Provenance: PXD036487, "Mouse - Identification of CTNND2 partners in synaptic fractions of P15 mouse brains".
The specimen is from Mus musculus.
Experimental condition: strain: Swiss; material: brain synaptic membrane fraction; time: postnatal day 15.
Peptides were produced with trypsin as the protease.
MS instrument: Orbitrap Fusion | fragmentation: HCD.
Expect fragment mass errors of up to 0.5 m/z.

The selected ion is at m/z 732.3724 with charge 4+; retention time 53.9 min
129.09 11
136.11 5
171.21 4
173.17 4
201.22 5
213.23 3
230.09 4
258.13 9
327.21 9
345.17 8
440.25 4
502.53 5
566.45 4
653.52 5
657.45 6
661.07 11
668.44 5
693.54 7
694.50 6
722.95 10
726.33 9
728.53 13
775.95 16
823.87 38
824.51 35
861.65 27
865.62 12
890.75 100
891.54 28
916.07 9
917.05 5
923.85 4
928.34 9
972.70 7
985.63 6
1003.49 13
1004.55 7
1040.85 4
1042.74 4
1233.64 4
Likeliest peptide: SGISLGSPFHLTPDQEEKPFTSNKGPR (prob. 99%)
Chemical formula: C129H200N36O42; Precursor mass error: -0.5 ppm; Matched intensity: 60%; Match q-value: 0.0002; From protein: Adenomatous polyposis coli protein (Apc, Q61315); Residues whose order the peaks leave open: S1-G2, G6-S7, P8-H10, P13-E17, P19-R27
Peak identities: 1003.49 -> y(9), 502.53 -> y(9)^2, 566.45 -> y(10)^2, 865.62 -> y(15)^2, 916.07 -> y(16)^2, 972.70 -> y(17)^2, 775.95 -> y(20)^3, 823.87 -> y(22)^3, 861.65 -> y(23)^3, 890.75 -> y(24)^3, 928.34 -> y(25)^3, 258.13 -> b(3), 345.17 -> b(4), 985.63 -> y(9)-H2O, 327.21 -> b(4)-H2O, 230.09 -> a(3), 1004.55 -> y(9) 13C